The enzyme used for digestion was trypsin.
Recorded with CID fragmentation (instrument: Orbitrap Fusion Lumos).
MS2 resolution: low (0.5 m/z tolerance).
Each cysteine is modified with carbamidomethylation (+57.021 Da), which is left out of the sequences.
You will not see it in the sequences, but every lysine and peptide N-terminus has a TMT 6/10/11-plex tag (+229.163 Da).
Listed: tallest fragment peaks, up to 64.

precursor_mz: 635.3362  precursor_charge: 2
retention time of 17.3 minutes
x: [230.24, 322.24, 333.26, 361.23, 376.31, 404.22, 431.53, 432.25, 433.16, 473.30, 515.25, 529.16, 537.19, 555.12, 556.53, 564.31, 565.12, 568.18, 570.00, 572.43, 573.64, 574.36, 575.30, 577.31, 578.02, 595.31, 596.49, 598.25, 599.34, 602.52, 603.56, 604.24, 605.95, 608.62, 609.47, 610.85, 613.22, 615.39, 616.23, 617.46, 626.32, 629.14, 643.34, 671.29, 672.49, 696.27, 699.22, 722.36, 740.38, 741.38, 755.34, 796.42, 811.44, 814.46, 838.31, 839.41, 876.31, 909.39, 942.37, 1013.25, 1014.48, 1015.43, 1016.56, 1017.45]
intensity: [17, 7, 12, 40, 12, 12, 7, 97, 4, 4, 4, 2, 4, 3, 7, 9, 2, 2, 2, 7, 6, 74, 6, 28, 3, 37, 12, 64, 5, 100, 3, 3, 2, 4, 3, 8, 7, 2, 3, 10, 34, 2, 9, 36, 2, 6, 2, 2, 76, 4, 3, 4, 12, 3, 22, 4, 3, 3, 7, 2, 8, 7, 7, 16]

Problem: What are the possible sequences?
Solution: MAPS(ph)PTK
Estimated confidence: 0.99

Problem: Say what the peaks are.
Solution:
* 376.31 = y1+
* 574.36 = y3+
* 838.31 = y5+
* 909.39 = y6+
* 361.23 = b1+
* 432.25 = b2+
* 696.27 = b4+
* 643.34 = y4-H3PO4+
* 322.24 = y4-H3PO4++
* 740.38 = y5-H3PO4+
* 811.44 = y6-H3PO4+
* 598.25 = b4-H3PO4+
* 796.42 = b6-H3PO4+
* 876.31 = b6-H2O+
* 333.26 = a1+
* 404.22 = a2+
* 626.32 = precursor-H2O++
* 433.16 = b2+ iso1
* 575.30 = y3+ iso1
* 599.34 = b4-H3PO4+ iso1
* 839.41 = y5+ iso1

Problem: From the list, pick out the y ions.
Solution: y1, y3, y5 and y6.